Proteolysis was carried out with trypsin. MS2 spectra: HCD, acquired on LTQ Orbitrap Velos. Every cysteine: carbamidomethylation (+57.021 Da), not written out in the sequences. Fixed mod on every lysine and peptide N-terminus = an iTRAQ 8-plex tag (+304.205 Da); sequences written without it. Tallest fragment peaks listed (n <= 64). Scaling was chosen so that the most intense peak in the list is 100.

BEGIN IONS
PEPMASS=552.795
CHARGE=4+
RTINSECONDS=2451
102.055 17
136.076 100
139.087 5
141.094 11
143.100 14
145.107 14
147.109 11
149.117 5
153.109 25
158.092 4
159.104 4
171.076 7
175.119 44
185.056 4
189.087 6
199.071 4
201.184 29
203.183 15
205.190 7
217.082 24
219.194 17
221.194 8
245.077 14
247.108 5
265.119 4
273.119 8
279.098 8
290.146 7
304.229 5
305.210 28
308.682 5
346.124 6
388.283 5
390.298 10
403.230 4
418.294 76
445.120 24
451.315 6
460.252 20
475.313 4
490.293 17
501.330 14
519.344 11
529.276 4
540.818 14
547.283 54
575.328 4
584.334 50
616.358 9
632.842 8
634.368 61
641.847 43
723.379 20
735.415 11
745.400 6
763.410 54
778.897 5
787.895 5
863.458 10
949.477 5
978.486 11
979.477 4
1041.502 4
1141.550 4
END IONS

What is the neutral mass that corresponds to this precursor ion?
2207.151 Da, i.e. (m/z − 1.00728) × 4.

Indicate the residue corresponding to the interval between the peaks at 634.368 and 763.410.
Observed difference: 129.042. Matching residue: glutamate (E). Residue mass: 129.043.

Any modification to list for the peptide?
No reportable modification.

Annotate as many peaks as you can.
mz,ion
102.055,imm(E)
136.076,imm(Y)
158.092,y1-NH3
171.076,int ST-H2O
175.119,y1
189.087,int ST
199.071,int TD-H2O
217.082,int TD
245.077,int DE
273.119,y2-NH3
279.098,int YD
290.146,y2
305.210,tag ion
346.124,int TDE
390.298,a1
403.230,y3
418.294,b1
460.252,y4
490.293,y6++
501.330,b2-H2O
519.344,b2
529.276,y5-H2O
540.818,y7++
547.283,y5
575.328,y8-H2O++
584.334,y8++
616.358,b3-H2O
632.842,y9-H2O++
634.368,b3
641.847,y9++
723.379,y10++
735.415,a4
745.400,b4-H2O
763.410,b4
778.897,y11-H2O++
787.895,y11++
1041.502,b6

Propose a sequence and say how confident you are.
{"LTDEYDSTKSGLDR": 0.99}

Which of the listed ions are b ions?
b1, b2, b3, b4 and b6.